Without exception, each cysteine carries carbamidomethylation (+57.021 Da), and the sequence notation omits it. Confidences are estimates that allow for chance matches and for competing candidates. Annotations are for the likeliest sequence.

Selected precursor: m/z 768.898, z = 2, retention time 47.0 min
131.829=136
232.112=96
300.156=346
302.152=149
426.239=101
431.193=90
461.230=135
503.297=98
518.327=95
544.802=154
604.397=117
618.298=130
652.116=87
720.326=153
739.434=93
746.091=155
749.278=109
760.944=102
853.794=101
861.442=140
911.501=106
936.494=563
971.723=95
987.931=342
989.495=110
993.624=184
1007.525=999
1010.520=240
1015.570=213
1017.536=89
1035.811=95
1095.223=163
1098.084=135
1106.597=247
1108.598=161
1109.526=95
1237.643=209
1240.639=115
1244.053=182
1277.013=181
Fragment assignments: 936.494 y8, 1007.525 y9, 1106.597 y10, 1237.643 y11, 300.156 b3, 431.193 b4, 544.802 y10-H2O^2+, 302.152 internal AMV
Candidates, best first:
- DLAMVASDMMVLLK (prob. 90%)
PTMs: none; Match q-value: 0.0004; Protein match: Retinoid-inducible serine carboxypeptidase (SCPEP1, Q9HB40); Protein's organism: Homo sapiens; Observed mass: 1535.781 Da; Order not shown by the fragments: D1-A3, S7-K14

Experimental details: Source organism: Homo sapiens. The sample was digested using trypsin. Acquisition was done on maXis.